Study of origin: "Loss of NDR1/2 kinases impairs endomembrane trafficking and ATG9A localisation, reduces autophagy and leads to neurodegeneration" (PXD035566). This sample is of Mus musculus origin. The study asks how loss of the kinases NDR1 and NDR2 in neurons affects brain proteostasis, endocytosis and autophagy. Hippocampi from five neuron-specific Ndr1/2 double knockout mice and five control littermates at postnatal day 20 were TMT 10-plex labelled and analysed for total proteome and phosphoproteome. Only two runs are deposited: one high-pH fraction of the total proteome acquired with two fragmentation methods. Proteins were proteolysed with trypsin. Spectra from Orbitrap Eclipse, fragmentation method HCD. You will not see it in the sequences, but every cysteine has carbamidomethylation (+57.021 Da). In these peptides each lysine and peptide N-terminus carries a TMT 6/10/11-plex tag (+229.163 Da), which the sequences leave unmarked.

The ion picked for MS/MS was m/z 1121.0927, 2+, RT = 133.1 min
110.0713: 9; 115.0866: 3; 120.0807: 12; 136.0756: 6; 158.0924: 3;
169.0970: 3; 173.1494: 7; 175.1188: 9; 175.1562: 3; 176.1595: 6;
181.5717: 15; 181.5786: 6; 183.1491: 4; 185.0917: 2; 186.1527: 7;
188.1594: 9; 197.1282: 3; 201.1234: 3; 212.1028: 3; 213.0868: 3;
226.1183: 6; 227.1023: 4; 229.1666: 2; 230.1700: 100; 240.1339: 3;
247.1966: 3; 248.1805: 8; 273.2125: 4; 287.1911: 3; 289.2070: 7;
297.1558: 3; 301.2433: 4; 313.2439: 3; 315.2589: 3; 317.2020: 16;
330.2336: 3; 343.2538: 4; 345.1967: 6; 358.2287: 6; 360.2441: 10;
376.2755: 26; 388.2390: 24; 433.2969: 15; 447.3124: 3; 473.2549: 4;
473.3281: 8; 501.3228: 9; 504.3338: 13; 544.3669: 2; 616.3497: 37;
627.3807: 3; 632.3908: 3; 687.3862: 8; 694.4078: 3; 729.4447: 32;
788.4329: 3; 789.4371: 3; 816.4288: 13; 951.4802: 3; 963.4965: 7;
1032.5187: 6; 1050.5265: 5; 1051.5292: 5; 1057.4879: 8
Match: SAIDAEFSLFSDPQAGK, 0.99
PTMs: only the fixed ones
Calculated monoisotopic mass: 2240.1731 Da
Backbone bonds with an ion: 13 of 16
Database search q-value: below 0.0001
Species: Mus musculus
Assigned peaks: 120.08 -> immonium F, 185.09 -> internal DP-CO, 201.12 -> internal SL, 213.09 -> internal DP, 226.12 -> internal PQ, 230.17 -> cleaved tag, 289.21 -> a1, 297.16 -> internal PQA, 317.20 -> b1, 360.24 -> a2, 376.28 -> y1, 388.24 -> b2, 433.30 -> y2, 473.33 -> a3, 501.32 -> b3, 504.33 -> y3, 616.35 -> b4, 632.39 -> y4, 687.39 -> b5, 729.44 -> y5, 788.43 -> a6, 816.43 -> b6, 963.50 -> b7, 1032.52 -> b8-H2O, 1050.53 -> b8, 1051.53 -> b8 13C